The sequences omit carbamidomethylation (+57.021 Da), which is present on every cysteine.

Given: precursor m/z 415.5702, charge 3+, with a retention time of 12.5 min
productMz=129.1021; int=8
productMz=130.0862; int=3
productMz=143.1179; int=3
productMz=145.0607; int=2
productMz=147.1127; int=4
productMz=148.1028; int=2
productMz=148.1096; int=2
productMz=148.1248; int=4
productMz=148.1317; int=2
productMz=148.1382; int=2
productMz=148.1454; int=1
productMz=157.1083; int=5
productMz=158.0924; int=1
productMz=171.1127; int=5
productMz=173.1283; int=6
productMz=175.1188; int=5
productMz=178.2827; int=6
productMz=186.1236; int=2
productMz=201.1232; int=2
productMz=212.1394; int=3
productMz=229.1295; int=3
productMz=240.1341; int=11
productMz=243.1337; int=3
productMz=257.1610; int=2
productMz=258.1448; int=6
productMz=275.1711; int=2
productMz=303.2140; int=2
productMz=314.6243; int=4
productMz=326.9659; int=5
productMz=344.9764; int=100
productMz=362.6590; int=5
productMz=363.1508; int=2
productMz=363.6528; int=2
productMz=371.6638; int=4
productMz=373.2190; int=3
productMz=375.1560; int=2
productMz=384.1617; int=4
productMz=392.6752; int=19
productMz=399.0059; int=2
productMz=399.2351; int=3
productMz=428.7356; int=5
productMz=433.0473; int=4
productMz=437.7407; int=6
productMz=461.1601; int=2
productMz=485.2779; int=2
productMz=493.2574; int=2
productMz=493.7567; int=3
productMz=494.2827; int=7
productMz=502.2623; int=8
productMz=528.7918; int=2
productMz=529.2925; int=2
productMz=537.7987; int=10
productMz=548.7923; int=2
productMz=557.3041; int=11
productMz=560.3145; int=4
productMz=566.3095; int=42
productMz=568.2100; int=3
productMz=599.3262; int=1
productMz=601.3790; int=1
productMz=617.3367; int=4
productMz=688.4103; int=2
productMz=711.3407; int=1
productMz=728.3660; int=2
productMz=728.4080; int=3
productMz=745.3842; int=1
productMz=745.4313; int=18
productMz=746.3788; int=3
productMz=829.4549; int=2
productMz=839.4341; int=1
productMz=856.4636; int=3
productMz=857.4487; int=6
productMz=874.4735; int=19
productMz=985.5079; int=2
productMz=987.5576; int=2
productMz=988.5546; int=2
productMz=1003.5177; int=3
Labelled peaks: 147.1127 (y1 +K), 275.1711 (y2 +Q), 560.3145 (y4 +RE), 688.4103 (y5 +K), 745.4313 (y6 +G), 373.2190 (y6(2+)), 874.4735 (y7 +E), 437.7407 (y7(2+)), 987.5576 (y8 +L), 494.2827 (y8(2+)), 537.7987 (y9(2+) +S), 566.3095 (y10(2+) +G), 171.1127 (b2 +IG), 258.1448 (b3 +S), 129.1021 (y1-H2O), 130.0862 (y1-NH3), 257.1610 (y2-H2O), 728.4080 (y6-NH3), 856.4636 (y7-H2O), 857.4487 (y7-NH3), 428.7356 (y7-H2O(2+)), 485.2779 (y8-H2O(2+)), 528.7918 (y9-H2O(2+)), 557.3041 (y10-H2O(2+)), 240.1341 (b3-H2O), 143.1179 (a2), 145.0607 (internal GS), 173.1283 (internal SL-CO), 186.1236 (internal GK), 201.1232 (internal SL), 243.1337 (internal LE), 529.2925 (y9-H2O(2+) 13C), 988.5546 (y8 13C)
Assignment: IGSLEGKREQK, firm
PTMs: none
Chemical formula: C52H93N17O18
Calculated mass: 1243.6884 Da
Share of listed intensity explained: 47%
Bond coverage: 9 of 10
Protein match: Phosphatidylinositol 3-kinase catalytic subunit type 3 (PIK3C3, Q8NEB9)
Protein positions: 23-33
Organism: Homo sapiens
Observed mass: 1243.689 Da

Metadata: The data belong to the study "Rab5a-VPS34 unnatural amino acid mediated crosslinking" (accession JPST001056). The sample analysed here came from Homo sapiens. Sample conditions: material: SDS-PAGE gel band of crosslinked product (~126 kDa); treatment: crosslinking with Rab5a(Q79L)-GTP carrying BrCO6K at position 84; crosslinking partner: VPS34 complex II. The protein sample was treated with trypsin for digestion. Run on Orbitrap Fusion Lumos.